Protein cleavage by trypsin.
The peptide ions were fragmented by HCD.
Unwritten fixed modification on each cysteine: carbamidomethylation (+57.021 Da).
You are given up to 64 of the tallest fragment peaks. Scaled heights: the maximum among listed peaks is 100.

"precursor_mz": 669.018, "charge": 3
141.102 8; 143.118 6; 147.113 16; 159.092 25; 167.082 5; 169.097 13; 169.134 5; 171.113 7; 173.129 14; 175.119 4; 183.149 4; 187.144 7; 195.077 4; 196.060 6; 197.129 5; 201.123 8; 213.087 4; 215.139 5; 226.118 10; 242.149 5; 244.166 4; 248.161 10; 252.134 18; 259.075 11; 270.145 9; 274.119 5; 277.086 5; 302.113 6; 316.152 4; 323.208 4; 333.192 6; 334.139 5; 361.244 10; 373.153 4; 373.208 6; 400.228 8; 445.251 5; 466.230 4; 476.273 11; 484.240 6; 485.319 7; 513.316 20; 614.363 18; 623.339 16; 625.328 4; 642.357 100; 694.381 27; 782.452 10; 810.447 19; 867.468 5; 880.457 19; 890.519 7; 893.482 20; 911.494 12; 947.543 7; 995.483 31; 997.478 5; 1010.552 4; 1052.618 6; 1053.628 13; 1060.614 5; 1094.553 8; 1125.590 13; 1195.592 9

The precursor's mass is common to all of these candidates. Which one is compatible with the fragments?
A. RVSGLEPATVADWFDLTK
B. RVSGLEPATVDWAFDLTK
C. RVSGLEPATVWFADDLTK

B, RVSGLEPATVDWAFDLTK. Matches (b and y ions) = 14 for A, 16 for B and 13 for C.

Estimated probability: 0.99
Fragment matches:
642.357 b6
995.483 y8
694.381 y6
159.092 Imm-W
893.482 b9-H2O
513.316 b5
810.447 b8
880.457 y7
614.363 a6
252.134 internal PAT-H2O
623.339 y5
147.113 y1
173.129 internal TV-CO
1125.590 b11
169.097 internal PA
911.494 b9
476.273 y4
782.452 a8
361.244 y3
248.161 y2
270.145 internal PAT
1195.592 y10
201.123 internal TV
400.228 b4
141.102 internal PA-CO
1094.553 y9
485.319 a5
187.144 internal LT-CO
171.113 internal GL
302.113 internal DW
143.118 internal GL-CO
484.240 internal PATVD
197.129 internal LT-H2O
215.139 internal LT
334.139 internal AFD
274.119 internal DW-CO
373.153 internal DWA
316.152 internal TVD
625.328 b6-NH3